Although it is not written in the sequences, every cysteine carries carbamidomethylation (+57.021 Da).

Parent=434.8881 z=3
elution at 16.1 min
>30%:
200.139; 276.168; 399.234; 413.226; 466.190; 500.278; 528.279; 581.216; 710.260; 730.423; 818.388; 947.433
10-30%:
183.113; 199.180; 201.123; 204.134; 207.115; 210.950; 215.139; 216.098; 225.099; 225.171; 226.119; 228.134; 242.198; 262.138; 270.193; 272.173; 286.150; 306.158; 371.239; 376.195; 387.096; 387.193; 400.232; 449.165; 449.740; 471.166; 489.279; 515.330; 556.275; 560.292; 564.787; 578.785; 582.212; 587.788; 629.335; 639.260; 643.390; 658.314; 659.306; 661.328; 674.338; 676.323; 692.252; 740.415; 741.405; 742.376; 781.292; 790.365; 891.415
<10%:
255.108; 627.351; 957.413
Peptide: KNIEGSNFHTR, secure, 99%
Formula: C55H87N19O18; Bonds covered: 7 of 10; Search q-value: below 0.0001; Taxon: Leishmania mexicana; Residues whose order the peaks leave open: N2-I3, G5-S6, T10-R11
Annotated peaks:
276.168 y2
413.226 y3
207.115 y3(2+)
560.292 y4
674.338 y5
818.388 y7
947.433 y8
587.788 y10(2+)
629.335 b6
578.785 y10-18(2+)
226.119 b2-17
306.158 b6-18(2+)

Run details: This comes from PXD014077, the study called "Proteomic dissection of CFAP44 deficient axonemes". Species: Leishmania mexicana MHOM/GT/2001/U1103. Sample details: strain: MHOM/GT/2001/U1103 Cas9 T7; material: flagellar skeletons (axonemes) of promastigotes; genotype: parental (Cas9 T7); extract: detergent- and salt-insoluble flagellar skeleton fraction. The peptides come from proteins digested with trypsin. Which instrument and fragmentation? Q Exactive and HCD.